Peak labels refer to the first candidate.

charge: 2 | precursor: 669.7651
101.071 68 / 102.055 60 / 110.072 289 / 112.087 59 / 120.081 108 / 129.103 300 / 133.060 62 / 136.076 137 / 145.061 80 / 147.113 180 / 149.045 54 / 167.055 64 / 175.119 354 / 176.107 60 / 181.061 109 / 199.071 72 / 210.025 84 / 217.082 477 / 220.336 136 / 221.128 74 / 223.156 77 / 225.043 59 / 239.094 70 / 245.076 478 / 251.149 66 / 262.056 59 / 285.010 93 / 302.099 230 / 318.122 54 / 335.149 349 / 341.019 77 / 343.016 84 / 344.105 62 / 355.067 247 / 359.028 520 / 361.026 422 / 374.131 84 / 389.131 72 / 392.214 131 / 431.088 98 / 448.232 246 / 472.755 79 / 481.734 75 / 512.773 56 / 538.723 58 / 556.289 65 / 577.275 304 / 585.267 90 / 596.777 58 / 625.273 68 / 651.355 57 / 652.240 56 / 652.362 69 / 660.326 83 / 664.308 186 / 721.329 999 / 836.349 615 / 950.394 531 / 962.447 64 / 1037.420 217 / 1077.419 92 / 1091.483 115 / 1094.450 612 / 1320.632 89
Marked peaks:
- y1 +R, 175.119
- y2 +C[Carbamidomethyl], 335.149
- y3 +I, 448.232
- y4 +E, 577.275
- y5 +S, 664.308
- y6 +G, 721.329
- y7 +D, 836.349
- y8 +N, 950.394
- y10 +GS, 1094.450
- b2 +DE, 245.076
- b3 +G, 302.099
- b4 +S, 389.131
- y2-NH3, 318.122
- y10-NH3, 1077.419
- y10-H2O 2+, 538.723
- a2, 217.082
- internal GS, 145.061
- internal GSND, 374.131
- Imm-E, 102.055
- Imm-R-NH3, 112.087
Possible peptides:
* DEGSNDGSEIC[Carbamidomethyl]R | almost certain
Error: +0.2 ppm
Intensity explained: 54%
Precursor neutral mass: 1337.516 Da

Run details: The protease here was trypsin. The peak lists were processed by MaxQuant, which moves fragments of known charge to their 1+ m/z.